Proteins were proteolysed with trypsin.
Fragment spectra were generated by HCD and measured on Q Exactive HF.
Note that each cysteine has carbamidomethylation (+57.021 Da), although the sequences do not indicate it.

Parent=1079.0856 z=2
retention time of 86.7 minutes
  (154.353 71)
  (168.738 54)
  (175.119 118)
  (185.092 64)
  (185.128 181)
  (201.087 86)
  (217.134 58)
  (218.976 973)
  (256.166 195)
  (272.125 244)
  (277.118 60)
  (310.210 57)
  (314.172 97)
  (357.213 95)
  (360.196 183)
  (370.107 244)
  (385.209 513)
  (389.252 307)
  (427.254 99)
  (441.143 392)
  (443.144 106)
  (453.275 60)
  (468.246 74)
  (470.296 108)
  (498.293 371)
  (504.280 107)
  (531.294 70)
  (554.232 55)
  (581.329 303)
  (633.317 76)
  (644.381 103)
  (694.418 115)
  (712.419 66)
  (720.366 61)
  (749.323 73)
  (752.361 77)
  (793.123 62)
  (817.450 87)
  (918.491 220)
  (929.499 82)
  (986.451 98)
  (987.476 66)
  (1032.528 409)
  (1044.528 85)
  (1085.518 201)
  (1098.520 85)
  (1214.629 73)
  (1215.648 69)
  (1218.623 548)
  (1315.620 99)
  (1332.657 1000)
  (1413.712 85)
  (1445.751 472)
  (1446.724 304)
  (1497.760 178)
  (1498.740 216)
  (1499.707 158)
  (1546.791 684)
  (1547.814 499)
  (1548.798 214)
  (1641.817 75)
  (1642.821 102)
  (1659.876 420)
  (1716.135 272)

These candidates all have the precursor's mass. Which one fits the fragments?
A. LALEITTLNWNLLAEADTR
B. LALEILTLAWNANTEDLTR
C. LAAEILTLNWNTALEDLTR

LAAEILTLNWNTALEDLTR, choice C.

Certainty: 99%
Peak annotations:
y1	175.119
b2	185.128
internal AE	201.087
b3	256.166
internal AAE	272.125
internal AEI	314.172
a4	357.213
b4	385.209
y3	389.252
internal AEIL	427.254
a5	470.296
b5	498.293
y4	504.280
y5	633.317
b7-H2O	694.418
b7	712.419
y7	817.450
y8	918.491
y9	1032.528
y10	1218.623
y11-NH3	1315.620
y11	1332.657
y12	1445.751
y13	1546.791
y14-NH3	1642.821
y14	1659.876